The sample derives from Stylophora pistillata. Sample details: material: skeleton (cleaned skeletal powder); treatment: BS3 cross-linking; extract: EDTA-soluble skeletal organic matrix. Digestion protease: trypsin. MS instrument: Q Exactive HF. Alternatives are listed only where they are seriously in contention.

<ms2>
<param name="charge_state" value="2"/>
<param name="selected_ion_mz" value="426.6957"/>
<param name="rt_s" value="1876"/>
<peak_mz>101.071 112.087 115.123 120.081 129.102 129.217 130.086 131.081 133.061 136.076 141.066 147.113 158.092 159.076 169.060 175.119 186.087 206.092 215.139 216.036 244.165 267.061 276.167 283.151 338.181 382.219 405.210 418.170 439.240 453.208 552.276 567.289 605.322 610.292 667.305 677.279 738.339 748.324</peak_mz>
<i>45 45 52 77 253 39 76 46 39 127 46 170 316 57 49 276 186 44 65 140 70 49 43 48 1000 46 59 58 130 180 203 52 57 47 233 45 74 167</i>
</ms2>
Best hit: NADVN[Deamidated]YR - confident, 99%
Mods: deamidation on N5; Mass error: -0.6 ppm; Protein match: Inactive pancreatic lipase-related protein 1 (Pnliprp1, A0A2B4SNE4); Residues: 245-251; Protein's organism: Stylophora pistillata; Observed mass: 851.377 Da; Order not shown by the fragments: none
Peaks accounted for: 112.087 -> immonium R-NH3; 136.076 -> immonium Y; 158.092 -> a2; 169.060 -> b2-NH3; 175.119 -> y1; 186.087 -> b2; 338.181 -> y2; 453.208 -> y3; 552.276 -> y4; 667.305 -> y5; 738.339 -> y6